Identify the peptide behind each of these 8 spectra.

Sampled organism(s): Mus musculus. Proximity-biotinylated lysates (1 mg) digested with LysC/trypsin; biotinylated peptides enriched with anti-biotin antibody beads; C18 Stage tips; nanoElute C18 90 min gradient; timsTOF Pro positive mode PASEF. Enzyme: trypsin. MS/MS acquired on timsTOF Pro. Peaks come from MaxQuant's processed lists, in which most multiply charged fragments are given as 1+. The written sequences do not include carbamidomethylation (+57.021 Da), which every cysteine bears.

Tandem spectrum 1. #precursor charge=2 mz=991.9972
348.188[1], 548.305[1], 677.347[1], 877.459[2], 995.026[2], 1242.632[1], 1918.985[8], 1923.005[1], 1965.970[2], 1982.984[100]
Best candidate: YLM(ox)GFLHEVSLESISNK, probability 0.90
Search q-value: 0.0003 | Protein match: Rho GTPase-activating protein 8 (Arhgap8, Q9CXP4) | Position in protein: 320-336
Peak assignments: 1982.984 p+ | 877.459 y8+ | 1242.632 y11+ | 548.305 y5+ | 348.188 y3+ | 677.347 y6+

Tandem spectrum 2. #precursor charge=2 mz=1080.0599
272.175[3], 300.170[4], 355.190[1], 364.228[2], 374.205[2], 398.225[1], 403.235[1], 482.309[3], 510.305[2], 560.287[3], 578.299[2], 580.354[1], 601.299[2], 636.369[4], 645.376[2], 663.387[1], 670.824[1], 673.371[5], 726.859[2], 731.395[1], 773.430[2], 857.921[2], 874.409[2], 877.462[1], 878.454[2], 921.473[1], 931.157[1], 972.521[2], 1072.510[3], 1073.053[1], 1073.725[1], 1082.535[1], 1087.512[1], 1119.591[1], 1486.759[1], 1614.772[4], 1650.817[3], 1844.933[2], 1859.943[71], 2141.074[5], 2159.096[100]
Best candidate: WLPLYGFYFAQHGGIYVK, probability 0.90
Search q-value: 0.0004 | Protein match: 1-acyl-sn-glycerol-3-phosphate acyltransferase epsilon (Agpat5, Q9D1E8) | Position in protein: 125-142
Peak assignments: 2159.096 p+ | 1859.943 y16+ | 673.371 b5+ | 636.369 y6+ | 300.170 b2+ | 272.175 a2+ | 482.309 a4+ | 972.521 y9+ | 773.430 y7+ | 510.305 b4+ | 374.205 int(PLY) | 645.376 a5+ | 578.299 int(PLYGF) | 1486.759 y13+ | 1119.591 y10+ | 877.462 b7+

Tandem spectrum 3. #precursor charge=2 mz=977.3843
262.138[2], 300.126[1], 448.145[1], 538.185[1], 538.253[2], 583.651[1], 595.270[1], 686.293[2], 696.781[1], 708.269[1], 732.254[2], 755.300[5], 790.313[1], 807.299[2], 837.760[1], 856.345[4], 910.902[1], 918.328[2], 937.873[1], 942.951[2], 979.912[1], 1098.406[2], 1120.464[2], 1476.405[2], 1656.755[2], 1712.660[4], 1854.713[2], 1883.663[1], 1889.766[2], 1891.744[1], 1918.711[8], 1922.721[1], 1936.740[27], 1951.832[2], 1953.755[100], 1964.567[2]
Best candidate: QNNSEM(ox)NTYTCGEFDK, probability 0.90
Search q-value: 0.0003
Peak assignments: 1953.755 p+ | 755.300 y6+ | 856.345 y7+ | 538.253 y4+ | 262.138 y2+ | 1120.464 y9+ | 918.328 b8-NH3+ | 1098.406 b9+ | 595.270 y5+ | 790.313 y13-H2O++

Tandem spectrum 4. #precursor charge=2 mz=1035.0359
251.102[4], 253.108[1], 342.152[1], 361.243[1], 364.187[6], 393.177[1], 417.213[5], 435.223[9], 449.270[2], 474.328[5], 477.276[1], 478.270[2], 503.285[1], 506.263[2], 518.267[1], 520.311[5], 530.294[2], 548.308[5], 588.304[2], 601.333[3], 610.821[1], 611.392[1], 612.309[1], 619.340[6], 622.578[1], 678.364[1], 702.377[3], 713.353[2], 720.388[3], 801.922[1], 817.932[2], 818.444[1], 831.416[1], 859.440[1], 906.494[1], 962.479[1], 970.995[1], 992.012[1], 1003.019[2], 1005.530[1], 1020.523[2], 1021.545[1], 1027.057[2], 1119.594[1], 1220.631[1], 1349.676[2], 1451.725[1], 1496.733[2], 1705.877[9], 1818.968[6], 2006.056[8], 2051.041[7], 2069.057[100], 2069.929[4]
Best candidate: SYLALATETVDM(ox)FHLLTK, probability 0.99
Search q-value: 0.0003
Peak assignments: 2069.057 p+ | 1705.877 y15+ | 435.223 b4+ | 364.187 b3+ | 1818.968 y16+ | 619.340 b6+ | 474.328 y4+ | 548.308 b5+ | 520.311 a5+ | 417.213 b4-H2O+ | 251.102 b2+ | 702.377 b7-H2O+ | 601.333 b6-H2O+ | 720.388 b7+ | 1349.676 y11+ | 530.294 b5-H2O+ | 817.932 y14++ | 1020.523 y8+ | 361.243 y3+ | 611.392 y5+ | 1119.594 y9+ | 831.416 b8-H2O+ | 1220.631 y10+ | 610.821 y10++

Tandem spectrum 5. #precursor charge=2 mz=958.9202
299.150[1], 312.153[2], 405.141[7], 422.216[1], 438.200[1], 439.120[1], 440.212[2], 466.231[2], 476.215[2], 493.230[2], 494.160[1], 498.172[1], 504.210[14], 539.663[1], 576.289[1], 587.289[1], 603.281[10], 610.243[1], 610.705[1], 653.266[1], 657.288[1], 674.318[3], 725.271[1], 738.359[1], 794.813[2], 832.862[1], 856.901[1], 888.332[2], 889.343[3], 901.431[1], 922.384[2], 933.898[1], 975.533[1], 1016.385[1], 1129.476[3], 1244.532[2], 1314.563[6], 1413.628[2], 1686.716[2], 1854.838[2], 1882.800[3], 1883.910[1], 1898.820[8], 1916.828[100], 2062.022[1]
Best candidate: M(ox)QEVVANLQYDDGSGM(ox)K, probability 0.99
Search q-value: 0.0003 | Protein match: DNA damage-binding protein 1 (Ddb1, Q3U1J4) | Position in protein: 1105-1121
Peak assignments: 1916.828 p+ | 504.210 b4+ | 603.281 b5+ | 405.141 b3+ | 1314.563 y12+ | 1129.476 y10+ | 674.318 b6+ | 476.215 a4+ | 1413.628 y13+ | 888.332 y8+ | 440.212 b4-CH4SO+ | 725.271 y7+ | 657.288 b6-NH3+ | 901.431 b8+ | 610.243 y6+ | 1016.385 y9+ | 438.200 y4+

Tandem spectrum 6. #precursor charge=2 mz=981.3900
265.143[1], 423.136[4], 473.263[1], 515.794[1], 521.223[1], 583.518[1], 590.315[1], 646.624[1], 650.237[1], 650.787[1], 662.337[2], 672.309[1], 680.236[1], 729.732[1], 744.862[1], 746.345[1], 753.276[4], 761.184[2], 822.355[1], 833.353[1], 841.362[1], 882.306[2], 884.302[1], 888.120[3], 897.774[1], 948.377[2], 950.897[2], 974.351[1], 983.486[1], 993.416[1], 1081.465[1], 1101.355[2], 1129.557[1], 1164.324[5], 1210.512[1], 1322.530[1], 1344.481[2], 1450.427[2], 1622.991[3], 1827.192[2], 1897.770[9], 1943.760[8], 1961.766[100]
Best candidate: M(ox)GM(ox)ACGLESGNCSAEDLK, probability 0.90
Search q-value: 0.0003 | Protein match: Transcription factor Dp-1 (Tfdp1, Q08639) | Position in protein: 303-320
Peak assignments: 1961.766 p+ | 423.136 b4+ | 753.276 b7+ | 882.306 b8+ | 662.337 y6+ | 822.355 y7+ | 993.416 y9+

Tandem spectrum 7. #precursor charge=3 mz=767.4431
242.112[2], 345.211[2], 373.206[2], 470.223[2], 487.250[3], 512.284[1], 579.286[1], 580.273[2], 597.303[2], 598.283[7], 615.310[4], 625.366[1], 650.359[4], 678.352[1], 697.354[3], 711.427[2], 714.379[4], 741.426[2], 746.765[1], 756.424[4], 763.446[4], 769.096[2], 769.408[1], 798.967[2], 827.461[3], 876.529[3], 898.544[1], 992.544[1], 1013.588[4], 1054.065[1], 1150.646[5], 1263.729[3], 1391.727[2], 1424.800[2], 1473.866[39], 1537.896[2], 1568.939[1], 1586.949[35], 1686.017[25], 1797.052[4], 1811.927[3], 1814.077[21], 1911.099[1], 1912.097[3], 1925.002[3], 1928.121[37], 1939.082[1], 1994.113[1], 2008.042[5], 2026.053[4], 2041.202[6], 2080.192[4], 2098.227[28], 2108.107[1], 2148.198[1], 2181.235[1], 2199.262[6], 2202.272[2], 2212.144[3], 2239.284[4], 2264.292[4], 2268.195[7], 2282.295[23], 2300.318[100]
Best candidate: TTGLNQVLPLIHHLLFSLQR, probability 0.99
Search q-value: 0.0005 | Protein match: Zinc finger BED domain-containing protein 6 (Zbed6, D2EAC2) | Position in protein: 709-728
Peak assignments: 2300.318 p+ | 1473.866 y12+ | 1928.121 y16+ | 1586.949 y13+ | 2098.227 y18+ | 1686.017 y14+ | 1814.077 y15+ | 598.283 b6-NH3+ | 2041.202 y17+ | 2199.262 y19+ | 1150.646 y9+ | 1013.588 y8+ | 1797.052 y15-NH3+ | 650.359 y5+ | 615.310 b6+ | 714.379 b7+ | 763.446 y6+ | 487.250 b5+ | 1912.097 y16-NH3+ M+1 | 697.354 b7-NH3+ | 1263.729 y10+ | 876.529 y7+ | 827.461 b8+ | 345.211 a4+ | 373.206 b4+ | 242.112 b3-H2O+ | 470.223 b5-NH3+ | 1424.800 b13+ | 711.427 int(PLIHHL) | 1537.896 b14+ | 597.303 b6-H2O+ | 1911.099 y16-NH3+ | 898.544 y15-H2O++ | 1568.939 y13-H2O+

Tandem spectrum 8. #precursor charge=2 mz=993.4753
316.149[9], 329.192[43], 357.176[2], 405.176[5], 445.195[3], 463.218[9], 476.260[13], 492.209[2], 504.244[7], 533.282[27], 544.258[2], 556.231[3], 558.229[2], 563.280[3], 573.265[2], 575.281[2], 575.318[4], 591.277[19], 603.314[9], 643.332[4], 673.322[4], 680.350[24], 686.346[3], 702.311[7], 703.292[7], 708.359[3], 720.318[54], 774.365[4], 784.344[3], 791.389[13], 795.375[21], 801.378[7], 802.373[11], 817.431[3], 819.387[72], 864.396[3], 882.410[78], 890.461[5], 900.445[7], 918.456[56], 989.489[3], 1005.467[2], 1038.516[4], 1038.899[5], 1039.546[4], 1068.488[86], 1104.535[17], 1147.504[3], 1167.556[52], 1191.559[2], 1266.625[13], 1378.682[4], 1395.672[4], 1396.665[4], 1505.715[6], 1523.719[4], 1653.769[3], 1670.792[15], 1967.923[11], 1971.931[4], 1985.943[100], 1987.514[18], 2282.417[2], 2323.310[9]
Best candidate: TDVFQEVVWSDFGFPGR, probability 0.99
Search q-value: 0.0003 | Protein match: HSPB1-associated protein 1 (Hspbap1, Q8BK58) | Position in protein: 140-156
Peak assignments: 1985.943 p+ | 1068.488 y9+ | 882.410 y8+ | 819.387 b7+ | 918.456 b8+ | 720.318 b6+ | 1167.556 y10+ | 329.192 y3+ | 533.282 y5+ | 680.350 y6+ | 795.375 y7+ | 591.277 b5+ | 1104.535 b9+ | 1670.792 y14+ | 1266.625 y11+ | 476.260 y4+ | 791.389 a7+ | 316.149 b3+ | 463.218 b4+ | 703.292 b6-NH3+ | 900.445 b8-H2O+ | 702.311 b6-H2O+ | 504.244 int(VFQE) | 801.378 b7-H2O+ | 1505.715 y13-H2O+ | 405.176 int(FQE) | 890.461 a8+ | 1396.665 y12+ M+1 | 1395.672 y12+ | 1523.719 y13+ | 563.280 a5+ | 1653.769 y14-NH3+ | 864.396 y8-H2O+ | 575.281 y10-H2O++ | 357.176 int(QEV) | 573.265 b5-H2O+ | 1191.559 b10+